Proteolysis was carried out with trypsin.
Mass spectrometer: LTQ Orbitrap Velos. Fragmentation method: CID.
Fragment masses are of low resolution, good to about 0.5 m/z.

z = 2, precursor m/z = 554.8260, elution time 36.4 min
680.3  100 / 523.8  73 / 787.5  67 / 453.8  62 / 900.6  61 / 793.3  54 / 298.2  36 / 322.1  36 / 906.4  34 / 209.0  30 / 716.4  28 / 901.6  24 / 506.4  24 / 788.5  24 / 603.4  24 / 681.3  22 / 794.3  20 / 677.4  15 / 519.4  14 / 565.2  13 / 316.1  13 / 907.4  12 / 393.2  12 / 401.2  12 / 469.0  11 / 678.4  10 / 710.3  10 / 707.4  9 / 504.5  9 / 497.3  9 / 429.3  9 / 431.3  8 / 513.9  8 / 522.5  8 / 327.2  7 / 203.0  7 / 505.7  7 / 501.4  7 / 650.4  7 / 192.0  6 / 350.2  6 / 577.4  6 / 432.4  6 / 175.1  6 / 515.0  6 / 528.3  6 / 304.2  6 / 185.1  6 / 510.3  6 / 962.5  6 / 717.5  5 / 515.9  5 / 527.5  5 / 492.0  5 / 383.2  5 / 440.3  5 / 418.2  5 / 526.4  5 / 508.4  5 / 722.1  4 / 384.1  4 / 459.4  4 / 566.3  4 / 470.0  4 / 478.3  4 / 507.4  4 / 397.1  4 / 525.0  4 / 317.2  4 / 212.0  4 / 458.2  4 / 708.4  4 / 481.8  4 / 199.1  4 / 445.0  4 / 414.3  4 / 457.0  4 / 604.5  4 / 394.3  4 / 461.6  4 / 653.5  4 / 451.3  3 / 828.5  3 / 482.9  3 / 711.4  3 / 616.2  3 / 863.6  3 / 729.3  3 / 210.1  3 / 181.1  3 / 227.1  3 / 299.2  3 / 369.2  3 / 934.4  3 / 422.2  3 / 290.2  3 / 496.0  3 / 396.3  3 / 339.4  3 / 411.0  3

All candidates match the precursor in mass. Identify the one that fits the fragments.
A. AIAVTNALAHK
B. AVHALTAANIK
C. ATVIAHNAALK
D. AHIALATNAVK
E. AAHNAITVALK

The answer is D, AHIALATNAVK. b and y ions matched: 6 for A, 8 for B, 8 for C, 19 for D and 4 for E.

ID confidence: high
Annotated peaks:
181.1 a2
209.0 b2
304.2 b3-H2O
317.2 y3
322.1 b3
393.2 b4
414.3 y4-NH3
431.3 y4
506.4 b5
507.4 b5 isotope
519.4 y10++
577.4 b6
603.4 y6
604.5 y6 isotope
716.4 y7
717.5 y7 isotope
787.5 y8
788.5 y8 isotope
863.6 b9
900.6 y9
901.6 y9 isotope
962.5 b10